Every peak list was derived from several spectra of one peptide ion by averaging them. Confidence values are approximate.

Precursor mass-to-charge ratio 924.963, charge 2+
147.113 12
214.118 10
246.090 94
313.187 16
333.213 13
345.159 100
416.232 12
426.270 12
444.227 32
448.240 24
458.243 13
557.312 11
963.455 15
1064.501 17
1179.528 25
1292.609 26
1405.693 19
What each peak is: 147.113: y1 | 333.213: y3 | 448.240: y4 | 963.455: y9 | 1064.501: y10 | 1179.528: y11 | 1292.609: y12 | 1405.693: y13 | 246.090: b2 | 345.159: b3 | 444.227: b4 | 557.312: b5 | 416.232: a4 | 214.118: internal NV | 313.187: internal NVV | 426.270: internal NVVI
Best candidate: MNVVILDTGC[Carbamidomethyl]ANLN[Deamidated]SVK (95%)
Modified residues: carbamidomethylation on C10 and deamidation on N14
Calculated monoisotopic mass: 1847.9121 Da
Matched intensity: 97%
Species: Escherichia coli

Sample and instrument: Material from Escherichia coli was analysed. For these spectra the fragmentation method was HCD.